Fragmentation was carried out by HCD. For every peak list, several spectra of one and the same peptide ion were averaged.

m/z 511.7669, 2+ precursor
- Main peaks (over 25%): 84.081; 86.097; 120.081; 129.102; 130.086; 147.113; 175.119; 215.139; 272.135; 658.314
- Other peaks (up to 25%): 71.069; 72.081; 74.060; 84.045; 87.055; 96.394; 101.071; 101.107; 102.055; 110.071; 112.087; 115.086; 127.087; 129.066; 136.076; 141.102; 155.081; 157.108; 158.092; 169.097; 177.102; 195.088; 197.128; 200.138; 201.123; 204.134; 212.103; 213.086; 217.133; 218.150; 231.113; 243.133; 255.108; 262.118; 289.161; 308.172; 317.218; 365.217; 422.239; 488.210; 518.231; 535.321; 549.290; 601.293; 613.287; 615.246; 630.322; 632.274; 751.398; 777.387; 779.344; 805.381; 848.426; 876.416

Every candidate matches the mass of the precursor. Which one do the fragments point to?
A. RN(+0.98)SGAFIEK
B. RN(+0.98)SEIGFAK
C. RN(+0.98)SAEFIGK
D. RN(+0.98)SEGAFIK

RN(+0.98)SEIGFAK, labeled B. Count of matched b and y ions: 4 for A, 12 for B, 6 for C and 6 for D.

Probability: 0.99
Explained peaks: immonium E-H2O (84.05) | immonium K-NH3 (84.08) | immonium L/I (86.10) | immonium K (101.11) | immonium E (102.06) | immonium R-NH3 (112.09) | immonium F (120.08) | y_1-H2O (129.10) | y_1-NH3 (130.09) | y_1 (147.11) | y_2-H2O (200.14) | y_2-NH3 (201.12) | internal EI-CO (215.14) | y_2 (218.15) | internal EI (243.13) | b_2-NH3 (255.11) | b_2 (272.14) | y_3 (365.22) | y_4 (422.24) | b_4 (488.21) | y_5 (535.32) | b_5 (601.29) | a_6 (630.32) | b_6 (658.31) | y_7 (751.40) | a_7 (777.39) | b_7 (805.38) | a_8 (848.43) | b_8 (876.42)